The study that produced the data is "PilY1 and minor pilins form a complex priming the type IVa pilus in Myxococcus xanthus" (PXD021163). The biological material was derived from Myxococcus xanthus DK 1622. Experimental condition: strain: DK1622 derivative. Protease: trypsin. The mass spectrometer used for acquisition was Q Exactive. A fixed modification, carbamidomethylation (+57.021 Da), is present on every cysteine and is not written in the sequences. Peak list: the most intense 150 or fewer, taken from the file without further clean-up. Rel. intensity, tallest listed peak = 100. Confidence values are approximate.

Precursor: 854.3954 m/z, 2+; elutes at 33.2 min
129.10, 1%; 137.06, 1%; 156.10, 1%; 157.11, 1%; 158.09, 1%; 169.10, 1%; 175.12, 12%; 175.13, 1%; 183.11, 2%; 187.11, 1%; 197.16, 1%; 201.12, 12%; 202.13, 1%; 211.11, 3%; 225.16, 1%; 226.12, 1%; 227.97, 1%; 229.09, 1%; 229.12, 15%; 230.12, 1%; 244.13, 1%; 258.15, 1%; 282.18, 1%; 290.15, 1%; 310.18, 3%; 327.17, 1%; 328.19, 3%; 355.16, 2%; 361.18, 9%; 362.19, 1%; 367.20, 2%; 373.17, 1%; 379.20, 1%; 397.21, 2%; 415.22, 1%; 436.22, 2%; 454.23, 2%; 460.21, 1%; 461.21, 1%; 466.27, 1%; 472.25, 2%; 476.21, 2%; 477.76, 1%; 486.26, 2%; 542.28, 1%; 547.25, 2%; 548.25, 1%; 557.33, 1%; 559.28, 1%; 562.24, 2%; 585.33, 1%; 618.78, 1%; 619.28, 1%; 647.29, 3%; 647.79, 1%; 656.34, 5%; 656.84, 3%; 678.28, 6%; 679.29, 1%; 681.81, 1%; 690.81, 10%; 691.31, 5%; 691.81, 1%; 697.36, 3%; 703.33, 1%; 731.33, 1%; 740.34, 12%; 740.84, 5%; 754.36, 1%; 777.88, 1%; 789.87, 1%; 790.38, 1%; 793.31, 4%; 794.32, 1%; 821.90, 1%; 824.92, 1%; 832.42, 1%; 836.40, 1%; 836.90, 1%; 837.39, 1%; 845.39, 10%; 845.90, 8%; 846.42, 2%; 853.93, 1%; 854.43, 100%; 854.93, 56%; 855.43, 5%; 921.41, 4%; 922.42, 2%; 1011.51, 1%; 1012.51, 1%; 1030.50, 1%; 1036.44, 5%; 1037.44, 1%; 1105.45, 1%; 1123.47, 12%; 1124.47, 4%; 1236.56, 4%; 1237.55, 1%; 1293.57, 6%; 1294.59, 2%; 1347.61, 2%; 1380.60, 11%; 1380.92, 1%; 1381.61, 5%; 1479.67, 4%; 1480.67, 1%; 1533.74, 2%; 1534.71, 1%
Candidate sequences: {"EVVSGLSDKDMADADR": "99%"}
Modifications: none
Elemental formula: C68H114N20O29S
Precursor mass error: -1.1 ppm
Intensity explained: 48%
Bonds covered: 15 of 15
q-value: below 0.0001
Taxon: Myxococcus xanthus
Neutral mass: 1706.776 Da
What each peak is:
m/z 157.11: y1-H2O
m/z 158.09: y1-NH3
m/z 169.10: int VS-H2O
m/z 175.12: y1
m/z 187.11: int VS
m/z 201.12: a2
m/z 202.13: a2 13C
m/z 211.11: b2-H2O
m/z 229.12: b2
m/z 230.12: b2 13C
m/z 244.13: int DK
m/z 258.15: int SGL
m/z 290.15: y2
m/z 310.18: b3-H2O
m/z 328.19: b3
m/z 361.18: y3
m/z 362.19: y3 13C
m/z 373.17: int GLSD
m/z 397.21: b4-H2O
m/z 415.22: b4
m/z 454.23: b5-H2O
m/z 476.21: y4
m/z 547.25: y5
m/z 548.25: y5 13C
m/z 557.33: a6
m/z 562.24: y10++
m/z 585.33: b6
m/z 618.78: y11++
m/z 647.29: y12++
m/z 647.79: y12++ 13C
m/z 678.28: y6
m/z 679.29: y6 13C
m/z 681.81: y13-H2O++
m/z 690.81: y13++
m/z 691.31: y13++ 13C
m/z 691.81: y13++ 13C2
m/z 731.33: y14-H2O++
m/z 740.34: y14++
m/z 740.84: y14++ 13C
m/z 789.87: y15++
m/z 790.38: y15++ 13C
m/z 793.31: y7
m/z 794.32: y7 13C
m/z 845.39: prec-H2O++
m/z 921.41: y8
m/z 922.42: y8 13C
m/z 1030.50: b10
m/z 1036.44: y9
m/z 1037.44: y9 13C
m/z 1105.45: y10-H2O
m/z 1123.47: y10
m/z 1124.47: y10 13C
m/z 1236.56: y11
m/z 1293.57: y12
m/z 1294.59: y12 13C
m/z 1347.61: b13
m/z 1380.60: y13
m/z 1381.61: y13 13C
m/z 1479.67: y14
m/z 1480.67: y14 13C